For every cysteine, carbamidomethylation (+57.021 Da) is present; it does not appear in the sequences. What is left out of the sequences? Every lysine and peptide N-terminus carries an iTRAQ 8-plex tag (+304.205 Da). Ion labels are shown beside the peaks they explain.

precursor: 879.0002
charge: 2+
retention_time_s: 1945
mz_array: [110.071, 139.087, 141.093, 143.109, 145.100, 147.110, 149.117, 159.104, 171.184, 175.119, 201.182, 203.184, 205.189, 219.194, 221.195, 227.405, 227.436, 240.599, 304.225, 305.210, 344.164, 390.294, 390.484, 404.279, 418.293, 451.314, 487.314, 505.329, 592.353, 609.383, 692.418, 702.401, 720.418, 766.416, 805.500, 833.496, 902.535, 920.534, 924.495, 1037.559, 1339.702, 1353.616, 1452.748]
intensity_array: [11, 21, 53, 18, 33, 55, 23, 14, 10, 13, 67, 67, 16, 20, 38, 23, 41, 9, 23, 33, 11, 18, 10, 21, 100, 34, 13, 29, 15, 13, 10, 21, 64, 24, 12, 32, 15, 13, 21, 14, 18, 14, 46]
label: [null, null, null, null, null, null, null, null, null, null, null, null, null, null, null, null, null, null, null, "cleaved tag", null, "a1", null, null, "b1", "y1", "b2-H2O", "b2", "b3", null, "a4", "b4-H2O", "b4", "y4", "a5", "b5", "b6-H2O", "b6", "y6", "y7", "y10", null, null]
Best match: LSSQISAGEEK [confident]
Molecular formula: C61[13C]14H129N19[15N]2O26 | Calculated mass: 1755.9828 Da | Share of listed intensity explained: 42% | Cleavages seen: 8 of 10 | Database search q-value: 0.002 | Neutral mass: 1755.986 Da

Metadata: Sample source (organism): Capra hircus. Sample details: strain: Anhui white goat; material: ovary; itraq mix: prepubertal and pubertal ovaries. The peptides result from digestion with trypsin. MS/MS acquired on Q Exactive HF.